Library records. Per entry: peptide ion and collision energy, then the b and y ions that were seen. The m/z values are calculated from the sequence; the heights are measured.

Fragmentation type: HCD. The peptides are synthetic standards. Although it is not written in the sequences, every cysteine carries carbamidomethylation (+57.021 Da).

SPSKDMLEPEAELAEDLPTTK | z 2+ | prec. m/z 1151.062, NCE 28
(185.092 | 70) <b2>|(248.160 | 40) <y2>|(272.124 | 40) <b3>|(400.219 | 110) <b4>
(446.261 | 509) <y4>|(515.246 | 170) <b5>|(559.345 | 290) <y5>|(646.286 | 200) <b6>
(674.372 | 80) <y6>|(759.371 | 320) <b7>|(803.415 | 100) <y7>|(874.452 | 50) <y8>
(888.413 | 809) <b8>|(928.435 | 40) <b17++>|(987.536 | 100) <y9>|(1015.504 | 100) <y18++>
(1059.020 | 90) <y19++>|(1107.546 | 30) <y20++>|(1114.509 | 50) <b10>|(1116.578 | 80) <y10>
(1185.546 | 30) <b11>|(1187.615 | 40) <y11>|(1314.588 | 90) <b12>|(1316.658 | 40) <y12>
(1413.711 | 999) <y13>|(1427.672 | 50) <b13>|(1498.709 | 40) <b14>|(1542.753 | 290) <y14>
(1627.752 | 40) <b15>|(1742.779 | 80) <b16>|(1786.878 | 90) <y16>|(1855.863 | 140) <b17>
(1901.905 | 80) <y17>

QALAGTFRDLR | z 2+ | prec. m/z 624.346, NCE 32
(175.119 | 110) <y1>|(200.103 | 50) <b2>|(288.203 | 999) <y2>|(313.187 | 40) <b3>
(403.230 | 20) <y3>|(560.317 | 20) <y10++>|(689.362 | 20) <b7>|(864.469 | 10) <y7>
(935.506 | 20) <y8>|(960.490 | 629) <b9>|(1048.590 | 10) <y9>|(1073.574 | 30) <b10>

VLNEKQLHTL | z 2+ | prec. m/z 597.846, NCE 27
(132.102 | 176) <y1>|(213.160 | 626) <b2>|(233.150 | 472) <y2>|(327.203 | 198) <b3>
(370.208 | 318) <y3>|(456.245 | 165) <b4>|(481.775 | 768) <b8++>|(491.769 | 988) <y8++>
(532.298 | 999) <b9++>|(548.311 | 593) <y9++>|(611.351 | 198) <y5>|(712.399 | 198) <b6>
(739.446 | 263) <y6>|(825.483 | 220) <b7>|(868.489 | 198) <y7>|(962.542 | 252) <b8>
(982.532 | 988) <y8>|(1095.616 | 110) <y9>

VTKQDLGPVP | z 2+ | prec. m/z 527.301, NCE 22
(116.071 | 999) <y1>|(201.123 | 130) <b2>|(215.139 | 20) <y2>|(312.192 | 30) <y3>
(329.218 | 10) <b3>|(369.213 | 80) <y4>|(420.235 | 310) <b8++>|(457.277 | 20) <b4>
(469.769 | 769) <b9++>|(477.766 | 20) <y9++>|(572.304 | 20) <b5>|(685.388 | 90) <b6>
(725.383 | 20) <y7>|(742.409 | 80) <b7>|(839.462 | 40) <b8>|(853.478 | 130) <y8>
(938.531 | 779) <b9>|(954.525 | 50) <y9>

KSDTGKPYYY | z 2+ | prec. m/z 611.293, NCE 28
(182.081 | 290) <y1>|(216.134 | 160) <b2>|(331.161 | 270) <b3>|(345.145 | 589) <y2>
(432.209 | 50) <b4>|(439.224 | 150) <b8++>|(489.230 | 150) <b5>|(520.756 | 859) <b9++>
(605.261 | 569) <y4>|(617.325 | 539) <b6>|(714.378 | 60) <b7>|(790.377 | 180) <y6>
(877.441 | 460) <b8>|(891.425 | 370) <y7>|(1006.452 | 360) <y8>|(1040.505 | 210) <b9>
(1093.484 | 999) <y9>

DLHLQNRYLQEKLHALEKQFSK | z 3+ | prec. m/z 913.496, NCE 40
(147.113 | 230) <y1>|(229.118 | 30) <b2>|(234.145 | 410) <y2>|(240.134 | 330) <b4++>
(366.177 | 999) <b3>|(381.213 | 270) <y3>|(439.236 | 100) <b7++>|(479.261 | 130) <b4>
(509.272 | 120) <y4>|(520.767 | 100) <b8++>|(544.298 | 80) <y9++>|(577.309 | 40) <b9++>
(607.320 | 90) <b5>|(637.367 | 130) <y5>|(641.339 | 90) <b10++>|(705.860 | 90) <b11++>
(766.409 | 90) <y6>|(769.907 | 50) <b12++>|(826.449 | 80) <b13++>|(877.464 | 50) <b7>
(879.493 | 90) <y7>|(931.512 | 50) <y15++>|(950.531 | 160) <y8>|(1051.561 | 50) <b17++>
(1087.589 | 50) <y9>|(1153.611 | 70) <b9>|(1200.674 | 40) <y10>|(1281.670 | 40) <b10>
(1410.712 | 40) <b11>

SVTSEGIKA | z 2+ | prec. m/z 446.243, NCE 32
(187.108 | 410) <b2>|(218.150 | 490) <y2>|(288.155 | 50) <b3>|(331.234 | 50) <y3>
(388.255 | 190) <y4>|(517.298 | 140) <y5>|(604.330 | 250) <y6>|(705.378 | 999) <y7>
(804.446 | 10) <y8>

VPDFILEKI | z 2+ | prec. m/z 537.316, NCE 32
(132.102 | 100) <y1>|(197.128 | 90) <b2>|(260.197 | 240) <y2>|(312.155 | 50) <b3>
(389.239 | 100) <y3>|(459.224 | 40) <b4>|(487.781 | 999) <y8++>|(502.324 | 180) <y4>
(572.308 | 60) <b5>|(615.408 | 140) <y5>|(685.392 | 40) <b6>|(762.476 | 230) <y6>
(814.435 | 50) <b7>|(877.503 | 310) <y7>|(942.529 | 10) <b8>|(974.556 | 300) <y8>